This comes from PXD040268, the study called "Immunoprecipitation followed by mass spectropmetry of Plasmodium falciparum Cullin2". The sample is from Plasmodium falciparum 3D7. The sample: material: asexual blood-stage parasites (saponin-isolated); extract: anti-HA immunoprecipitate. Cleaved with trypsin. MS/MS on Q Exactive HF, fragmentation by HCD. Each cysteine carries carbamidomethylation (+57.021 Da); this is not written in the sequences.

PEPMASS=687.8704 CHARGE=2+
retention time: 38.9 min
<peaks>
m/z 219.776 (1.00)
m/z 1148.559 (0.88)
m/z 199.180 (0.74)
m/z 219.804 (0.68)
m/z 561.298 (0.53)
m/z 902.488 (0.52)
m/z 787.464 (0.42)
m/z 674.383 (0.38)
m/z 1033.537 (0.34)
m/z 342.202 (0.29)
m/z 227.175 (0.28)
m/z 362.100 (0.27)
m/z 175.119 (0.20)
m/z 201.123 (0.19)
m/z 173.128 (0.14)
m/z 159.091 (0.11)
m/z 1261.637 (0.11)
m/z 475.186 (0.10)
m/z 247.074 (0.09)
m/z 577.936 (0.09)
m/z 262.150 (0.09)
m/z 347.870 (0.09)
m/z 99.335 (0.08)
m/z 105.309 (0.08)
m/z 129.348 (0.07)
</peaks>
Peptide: LLDMDLLGEISR (confidence 99%)
Molecular formula: C59H103N15O20S
Mass error: +2.8 ppm
Intensity explained: 72%
Cleavages seen: 9 of 11
Source protein: Exported protein 3 (PF3D7_1024800, Q8IJF6)
Protein's organism: Plasmodium falciparum
Neutral mass: 1373.726 Da
Residues whose order the peaks leave open: G8-I10
Fragment ions:
m/z 175.119: y1
m/z 262.150: y2
m/z 561.298: y5
m/z 674.383: y6
m/z 787.464: y7
m/z 902.488: y8
m/z 1033.537: y9
m/z 1148.559: y10
m/z 1261.637: y11
m/z 227.175: b2
m/z 342.202: b3
m/z 199.180: a2
m/z 173.128: IS-CO internal
m/z 201.123: IS internal
m/z 247.074: DM internal
m/z 362.100: DMD internal
m/z 475.186: LDMD internal